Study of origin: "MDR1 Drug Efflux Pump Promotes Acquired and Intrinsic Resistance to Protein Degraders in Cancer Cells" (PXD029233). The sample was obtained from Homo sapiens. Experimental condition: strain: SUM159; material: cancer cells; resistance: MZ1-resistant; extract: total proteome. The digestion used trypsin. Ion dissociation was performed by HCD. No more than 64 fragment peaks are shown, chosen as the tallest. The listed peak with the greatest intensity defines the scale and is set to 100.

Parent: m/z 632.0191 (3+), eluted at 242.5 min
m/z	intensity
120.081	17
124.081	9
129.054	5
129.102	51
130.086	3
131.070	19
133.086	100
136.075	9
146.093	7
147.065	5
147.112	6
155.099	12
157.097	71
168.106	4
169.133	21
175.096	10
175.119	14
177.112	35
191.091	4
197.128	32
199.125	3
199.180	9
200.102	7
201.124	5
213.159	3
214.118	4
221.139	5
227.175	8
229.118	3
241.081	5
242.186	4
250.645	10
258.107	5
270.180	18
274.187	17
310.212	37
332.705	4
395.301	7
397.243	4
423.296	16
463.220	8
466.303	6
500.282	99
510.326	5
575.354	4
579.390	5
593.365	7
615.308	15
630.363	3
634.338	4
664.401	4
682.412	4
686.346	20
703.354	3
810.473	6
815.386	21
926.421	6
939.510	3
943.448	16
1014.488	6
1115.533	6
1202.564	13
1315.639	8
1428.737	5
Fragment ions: 175.119 = y1, 274.187 = y2, 500.282 = y4, 250.645 = y4^2, 615.308 = y5, 686.346 = y6, 815.386 = y7, 943.448 = y8, 1014.488 = y9, 1115.533 = y10, 1202.564 = y11, 1315.639 = y12, 1428.737 = y13, 157.097 = b1, 270.180 = b2, 466.303 = b4, 579.390 = b5, 926.421 = y8-NH3, 463.220 = y8-H2O^2, 129.102 = a1, 242.186 = a2, 169.133 = int PV-CO, 197.128 = int PV, 199.180 = int LL-CO, 200.102 = int AQ, 201.124 = int LS, 213.159 = int VL, 227.175 = int LL, 229.118 = int EV, 258.107 = int QE, 310.212 = int LPV, 423.296 = int LPVL, 510.326 = int PVLLS
Best match: [Carbamyl]-LLPVLLSTAQEADPEVR
Match probability: 85%
Matched intensity: 64%
Bonds covered: 14 of 16
Order not fixed by the main ion series: P3-V4, P14-E15